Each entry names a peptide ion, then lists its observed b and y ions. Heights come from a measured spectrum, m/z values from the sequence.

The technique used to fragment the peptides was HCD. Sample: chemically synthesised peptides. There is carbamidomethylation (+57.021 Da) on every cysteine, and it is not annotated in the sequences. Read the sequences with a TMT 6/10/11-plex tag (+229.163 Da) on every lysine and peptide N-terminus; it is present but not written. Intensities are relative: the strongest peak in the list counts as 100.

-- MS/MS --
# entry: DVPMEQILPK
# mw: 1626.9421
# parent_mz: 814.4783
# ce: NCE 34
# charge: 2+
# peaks
(473.328,100) "y_2+"
(444.266,51) "b_2+"
(345.197,49) "b_1+"
(586.413,18) "y_3+"
(929.460,12) "b_6+"
(1042.544,11) "b_7+"
(1184.691,11) "y_8+"
(376.276,10) "y_1+"
(1155.628,10) "b_8+"
(801.401,8) "b_5+"
(672.359,6) "b_4+"
(699.497,5) "y_4+"
(827.555,4) "y_5+"
(541.318,3) "b_3+"
(592.849,2) "y_8++"
(956.598,2) "y_6+"
(1087.638,1) "y_7+"
(1283.760,1) "y_9+"

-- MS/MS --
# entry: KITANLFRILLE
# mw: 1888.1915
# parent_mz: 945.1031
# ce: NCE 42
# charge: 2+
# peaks
(550.366,100) "b_6++"
(587.428,65) "b_1+"
(701.950,51) "b_8++"
(623.900,45) "b_7++"
(986.640,39) "b_5+"
(801.560,33) "b_3+"
(815.034,27) "b_10++"
(1302.778,25) "y_11+"
(1189.694,20) "y_10+"
(1088.646,18) "y_9+"
(1099.724,18) "b_6+"
(261.145,16) "y_2+"
(700.512,16) "b_2+"
(758.492,16) "b_9++"
(871.576,16) "b_11++"
(872.597,14) "b_4+"
(1246.792,14) "b_7+"
(643.414,12) "y_5+"
(790.482,10) "y_6+"
(903.566,10) "y_7+"
(1017.609,10) "y_8+"
(148.060,6) "y_1+"

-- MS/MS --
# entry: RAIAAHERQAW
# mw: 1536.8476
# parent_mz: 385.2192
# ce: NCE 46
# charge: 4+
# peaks
(193.639,100) "b_1++"
(641.430,85) "b_4+"
(356.737,81) "b_5++"
(229.158,71) "b_2++"
(321.218,71) "b_4++"
(712.467,68) "b_5+"
(570.393,44) "b_3+"
(457.308,43) "b_2+"
(285.700,41) "b_3++"
(425.266,34) "b_6++"
(386.271,31) "b_1+"
(205.097,23) "y_1+"
(489.788,18) "b_7++"
(560.294,15) "y_4+"
(689.337,10) "y_5+"
(276.134,7) "y_2+"
(345.172,6) "y_5++"
(378.895,6) "b_8+++"
(978.568,4) "b_7+"

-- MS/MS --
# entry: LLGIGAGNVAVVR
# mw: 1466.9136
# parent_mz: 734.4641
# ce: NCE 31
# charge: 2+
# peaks
(343.254,100) "b_1+"
(456.338,65) "b_2+"
(175.119,51) "y_1+"
(842.484,51) "y_9+"
(1012.590,47) "y_11+"
(626.444,42) "b_4+"
(1125.674,38) "y_12+"
(513.360,33) "b_3+"
(683.465,16) "b_5+"
(1095.672,13) "b_10+"
(714.426,12) "y_7+"
(754.502,12) "b_6+"
(925.567,12) "b_8+"
(955.568,11) "y_10+"
(1024.635,9) "b_9+"
(785.463,8) "y_8+"
(444.293,7) "y_4+"
(1194.741,7) "b_11+"
(274.187,6) "y_2+"
(1293.809,6) "b_12+"
(373.256,5) "y_3+"
(811.524,4) "b_7+"

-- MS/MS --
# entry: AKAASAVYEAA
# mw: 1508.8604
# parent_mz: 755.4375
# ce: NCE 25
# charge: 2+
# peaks
(675.395,100) "b_9++"
(710.914,81) "b_10++"
(529.342,33) "b_7++"
(610.874,33) "b_8++"
(479.808,8) "b_6++"
(1057.677,5) "b_7+"
(453.198,3) "y_4+"
(161.092,2) "y_2+"
(958.609,2) "b_6+"
(1220.740,2) "b_8+"
(290.135,1) "y_3+"
(444.289,1) "b_5++"
(800.539,1) "b_4+"
(887.571,1) "b_5+"